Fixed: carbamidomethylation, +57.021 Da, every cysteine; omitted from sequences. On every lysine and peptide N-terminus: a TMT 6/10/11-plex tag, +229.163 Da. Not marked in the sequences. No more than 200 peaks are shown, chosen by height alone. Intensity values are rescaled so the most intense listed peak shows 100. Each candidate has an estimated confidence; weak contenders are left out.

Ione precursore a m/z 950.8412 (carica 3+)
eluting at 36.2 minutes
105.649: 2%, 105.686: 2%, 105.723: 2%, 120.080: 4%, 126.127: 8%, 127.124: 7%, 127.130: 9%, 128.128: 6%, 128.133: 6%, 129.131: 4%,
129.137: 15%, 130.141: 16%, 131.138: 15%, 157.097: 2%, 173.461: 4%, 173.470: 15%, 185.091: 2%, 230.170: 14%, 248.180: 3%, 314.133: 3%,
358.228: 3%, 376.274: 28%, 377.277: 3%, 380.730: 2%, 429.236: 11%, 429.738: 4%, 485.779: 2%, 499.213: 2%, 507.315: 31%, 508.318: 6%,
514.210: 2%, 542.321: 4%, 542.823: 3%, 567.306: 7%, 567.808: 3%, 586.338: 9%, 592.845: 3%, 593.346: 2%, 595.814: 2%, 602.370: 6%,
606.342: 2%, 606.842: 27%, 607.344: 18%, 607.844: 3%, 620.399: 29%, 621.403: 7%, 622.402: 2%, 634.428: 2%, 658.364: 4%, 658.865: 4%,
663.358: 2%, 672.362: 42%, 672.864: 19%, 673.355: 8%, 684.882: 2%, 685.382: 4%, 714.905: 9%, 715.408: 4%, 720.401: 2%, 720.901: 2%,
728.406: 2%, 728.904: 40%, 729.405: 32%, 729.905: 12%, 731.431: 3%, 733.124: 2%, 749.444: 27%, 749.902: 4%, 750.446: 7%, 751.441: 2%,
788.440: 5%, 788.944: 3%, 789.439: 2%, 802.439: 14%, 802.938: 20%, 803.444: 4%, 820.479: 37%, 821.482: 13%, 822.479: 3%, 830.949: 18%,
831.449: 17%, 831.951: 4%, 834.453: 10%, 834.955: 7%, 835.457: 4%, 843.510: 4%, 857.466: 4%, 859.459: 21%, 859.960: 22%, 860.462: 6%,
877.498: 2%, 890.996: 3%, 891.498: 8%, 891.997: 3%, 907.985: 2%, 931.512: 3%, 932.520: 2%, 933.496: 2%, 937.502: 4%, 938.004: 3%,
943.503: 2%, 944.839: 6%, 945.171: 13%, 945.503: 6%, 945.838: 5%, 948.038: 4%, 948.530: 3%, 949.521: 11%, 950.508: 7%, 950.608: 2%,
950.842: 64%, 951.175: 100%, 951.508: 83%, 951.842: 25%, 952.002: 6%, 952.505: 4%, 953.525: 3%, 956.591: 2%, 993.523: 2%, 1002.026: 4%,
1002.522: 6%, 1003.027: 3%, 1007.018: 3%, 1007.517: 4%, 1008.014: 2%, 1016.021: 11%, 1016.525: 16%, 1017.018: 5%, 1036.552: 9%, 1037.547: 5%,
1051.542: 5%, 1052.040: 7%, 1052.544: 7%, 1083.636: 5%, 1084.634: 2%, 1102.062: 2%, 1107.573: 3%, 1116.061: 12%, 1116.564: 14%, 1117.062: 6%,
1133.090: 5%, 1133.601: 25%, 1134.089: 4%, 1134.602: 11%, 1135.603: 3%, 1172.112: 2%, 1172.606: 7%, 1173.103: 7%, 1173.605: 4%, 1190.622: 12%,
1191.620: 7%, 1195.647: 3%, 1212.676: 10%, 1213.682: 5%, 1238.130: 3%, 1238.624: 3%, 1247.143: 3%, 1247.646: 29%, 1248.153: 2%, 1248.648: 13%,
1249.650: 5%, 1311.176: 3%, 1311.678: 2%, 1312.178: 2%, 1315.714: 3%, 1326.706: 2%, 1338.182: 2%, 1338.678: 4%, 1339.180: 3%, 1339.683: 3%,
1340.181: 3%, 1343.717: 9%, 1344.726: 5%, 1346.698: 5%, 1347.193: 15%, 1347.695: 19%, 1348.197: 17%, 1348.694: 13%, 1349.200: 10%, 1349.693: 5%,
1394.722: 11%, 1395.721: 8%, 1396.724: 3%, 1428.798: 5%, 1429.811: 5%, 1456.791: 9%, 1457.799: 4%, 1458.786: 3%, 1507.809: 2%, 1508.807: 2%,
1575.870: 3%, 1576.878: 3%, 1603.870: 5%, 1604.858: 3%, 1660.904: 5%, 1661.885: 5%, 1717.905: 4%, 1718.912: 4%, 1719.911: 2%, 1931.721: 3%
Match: QLDRDILEMLFGGPSEAELMK [near certain]
Mods: only the fixed ones
Elemental formula: C120[13C]8H210N28[15N]2O38S2
Calculated monoisotopic mass: 2849.5073 Da
Mass error: -1.9 ppm
Intensity explained: 80%
Species: Chaetomium thermophilum
Precursor neutral mass: 2849.502 Da
Ion assignments: 120.080 imm F | 126.127 reporter | 127.124 reporter | 127.130 reporter | 128.128 reporter | 128.133 reporter | 129.131 reporter | 129.137 reporter | 130.141 reporter | 131.138 reporter | 157.097 int PS-CO | 185.091 int PS | 230.170 cleaved tag | 314.133 int PSE | 358.228 b1 | 376.274 y1 | 377.277 y1 isotope | 429.236 b5^2+ | 429.738 b5^2+ isotope | 485.779 b6^2+ | 507.315 y2 | 508.318 y2 isotope | 514.210 int PSEAE | 542.321 b7^2+ | 542.823 b7^2+ isotope | 567.306 y8^2+ | 567.808 y8^2+ isotope | 586.338 b3 | 595.814 y9^2+ | 606.842 b8^2+ | 607.344 b8^2+ isotope | 607.844 b8^2+ 2nd isotope | 620.399 y3 | 621.403 y3 isotope | 622.402 y3 2nd isotope | 663.358 b9-H2O^2+ | 672.362 b9^2+ | 672.864 b9^2+ isotope | 728.904 b10^2+ | 729.405 b10^2+ isotope | 729.905 b10^2+ 2nd isotope | 731.431 y4-H2O | 749.444 y4 | 750.446 y4 isotope | 802.439 b11^2+ | 802.938 b11^2+ isotope | 803.444 b11^2+ 2nd isotope | 820.479 y5 | 821.482 y5 isotope | 822.479 y5 2nd isotope | 830.949 b12^2+ | 831.449 b12^2+ isotope | 831.951 b12^2+ 2nd isotope | 857.466 b5 | 859.459 b13^2+ | 859.960 b13^2+ isotope | 860.462 b13^2+ 2nd isotope | 907.985 b14^2+ | 931.512 y6-H2O | 932.520 y6-H2O isotope | 944.839 precursor-H2O^3+ | 945.171 precursor-NH3^3+ | 945.503 precursor-NH3^3+ isotope | 945.838 precursor-NH3^3+ 2nd isotope | 950.842 precursor^3+ | 951.175 precursor^3+ isotope | 951.508 precursor^3+ 2nd isotope | 951.842 precursor^3+ 3rd isotope | 953.525 b6-NH3 | 1007.018 b16-H2O^2+ | 1007.517 b16-H2O^2+ isotope | 1008.014 b16-H2O^2+ 2nd isotope | 1016.021 b16^2+ | 1016.525 b16^2+ isotope | 1017.018 b16^2+ 2nd isotope | 1036.552 y7 | 1037.547 y7 isotope | 1051.542 b17^2+ | 1052.040 b17^2+ isotope | 1052.544 b17^2+ 2nd isotope | 1083.636 b7 | 1084.634 b7 isotope | 1116.061 b18^2+ | 1116.564 b18^2+ isotope | 1117.062 b18^2+ 2nd isotope | 1133.090 y18^2+ | 1133.601 y8 | 1134.602 y8 isotope | 1135.603 y8 2nd isotope | 1172.606 b19^2+ | 1173.103 b19^2+ isotope | 1173.605 b19^2+ 2nd isotope | 1190.622 y9 | 1191.620 y9 isotope | 1195.647 b8-NH3 | 1212.676 b8 | 1213.682 b8 isotope | 1238.130 b20^2+ | 1238.624 b20^2+ isotope | 1247.143 y20^2+ | 1247.646 y10 | 1248.648 y10 isotope | 1249.650 y10 2nd isotope | 1315.714 a9 | 1343.717 b9 | 1344.726 b9 isotope | 1394.722 y11 | 1395.721 y11 isotope | 1396.724 y11 2nd isotope | 1428.798 a10 | 1429.811 a10 isotope | 1456.791 b10 | 1457.799 b10 isotope | 1507.809 y12 | 1508.807 y12 isotope | 1575.870 a11 | 1576.878 a11 isotope | 1603.870 b11 | 1660.904 b12 | 1717.905 b13 | 1718.912 b13 isotope | 1719.911 b13 2nd isotope

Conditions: Derived from Thermochaetoides thermophila. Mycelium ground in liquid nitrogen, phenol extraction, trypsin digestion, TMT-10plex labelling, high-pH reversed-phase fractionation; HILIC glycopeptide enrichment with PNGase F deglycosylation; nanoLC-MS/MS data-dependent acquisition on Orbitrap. Conditions of this sample: strain: CGMCC 3.17990; material: mycelium; medium: CCM medium; time: 3 days growth; temperature: 30, 50 and 55 °C mixed in one TMT set; fraction: 6. Digest: trypsin. MS/MS on Q Exactive Plus, fragmentation by HCD.